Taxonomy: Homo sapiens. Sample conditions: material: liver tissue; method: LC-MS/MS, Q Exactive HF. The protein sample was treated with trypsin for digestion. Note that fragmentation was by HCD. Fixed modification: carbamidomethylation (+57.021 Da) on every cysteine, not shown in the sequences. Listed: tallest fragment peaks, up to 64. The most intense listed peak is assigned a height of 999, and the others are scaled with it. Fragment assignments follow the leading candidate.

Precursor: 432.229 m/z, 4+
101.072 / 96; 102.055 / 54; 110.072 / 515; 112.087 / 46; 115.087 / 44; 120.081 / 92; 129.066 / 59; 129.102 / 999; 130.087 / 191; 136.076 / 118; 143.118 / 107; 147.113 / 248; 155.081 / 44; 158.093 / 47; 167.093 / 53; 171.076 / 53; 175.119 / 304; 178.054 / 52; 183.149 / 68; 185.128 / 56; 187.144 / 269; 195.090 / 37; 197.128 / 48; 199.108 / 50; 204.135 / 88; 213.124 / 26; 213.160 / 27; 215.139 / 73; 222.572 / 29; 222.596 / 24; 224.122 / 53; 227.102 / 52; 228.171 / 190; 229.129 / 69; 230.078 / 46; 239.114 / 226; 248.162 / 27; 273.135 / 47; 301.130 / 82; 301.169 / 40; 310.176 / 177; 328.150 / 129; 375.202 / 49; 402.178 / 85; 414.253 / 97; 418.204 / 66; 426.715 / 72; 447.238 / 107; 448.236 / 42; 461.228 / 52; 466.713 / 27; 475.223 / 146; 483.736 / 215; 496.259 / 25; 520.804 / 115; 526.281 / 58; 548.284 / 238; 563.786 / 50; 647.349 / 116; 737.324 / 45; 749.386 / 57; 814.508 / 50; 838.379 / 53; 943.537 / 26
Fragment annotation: 147.113 y1, 310.176 y2, 447.238 y3, 224.122 y3 2+, 548.284 y4, 647.349 y5, 563.786 y9 2+, 426.715 b7 2+, 483.736 b8 2+, 129.102 y1-H2O, 130.087 y1-NH3, 213.124 b2-NH3, 418.204 b7-NH3 2+, 475.223 b8-NH3 2+, 402.178 internal THY, 101.072 imm Q, 102.055 imm E, 110.072 imm H, 136.076 imm Y
Candidates, best first:
1. KTLEQHDNIVTHYK - high
Molecular formula: C76H120N22O24
Share of listed intensity explained: 52%
Bond coverage: 8 of 13
Order taken from the database: K1-Q5, H6-D7